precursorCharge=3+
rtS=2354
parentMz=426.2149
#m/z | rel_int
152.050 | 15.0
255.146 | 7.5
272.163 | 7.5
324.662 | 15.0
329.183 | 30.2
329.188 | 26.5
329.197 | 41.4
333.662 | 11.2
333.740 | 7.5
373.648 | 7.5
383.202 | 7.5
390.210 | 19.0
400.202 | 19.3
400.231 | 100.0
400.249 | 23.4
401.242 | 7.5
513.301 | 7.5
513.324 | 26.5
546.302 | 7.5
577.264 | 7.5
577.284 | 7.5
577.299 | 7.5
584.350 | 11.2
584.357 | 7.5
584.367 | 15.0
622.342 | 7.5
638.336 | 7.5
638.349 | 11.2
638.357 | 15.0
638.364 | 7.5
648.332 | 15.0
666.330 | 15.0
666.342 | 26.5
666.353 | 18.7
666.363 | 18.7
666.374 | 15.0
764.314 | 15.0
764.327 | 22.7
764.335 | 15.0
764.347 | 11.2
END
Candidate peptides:
1. GGS[Phospho]RPGTAIAGPR | low
2. GGSRPGT[Phospho]AIAGPR | very low
The site of the modification is ambiguous.
From protein: Uncharacterized protein (CHLRE_12g484900v5, A0A2K3D1R4)
Position in protein: 273-285
Taxon: Chlamydomonas reinhardtii
Precursor neutral mass: 1275.623 Da
Labelled peaks (top candidate):
329.20	y3
400.23	y4
513.32	y5
584.35	y6
764.31	b8
255.15	y2-17
383.20	y4-17
666.33	b8-98
373.65	b8-18^2+
390.21	b9-98^2+

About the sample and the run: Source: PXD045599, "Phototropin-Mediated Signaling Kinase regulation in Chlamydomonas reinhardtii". The biological source of the sample is Chlamydomonas reinhardtii. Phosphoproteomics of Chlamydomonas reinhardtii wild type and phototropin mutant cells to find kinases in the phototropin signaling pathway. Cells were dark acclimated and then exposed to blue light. Digestion: trypsin. Mass spectrometer used: TripleTOF 5600.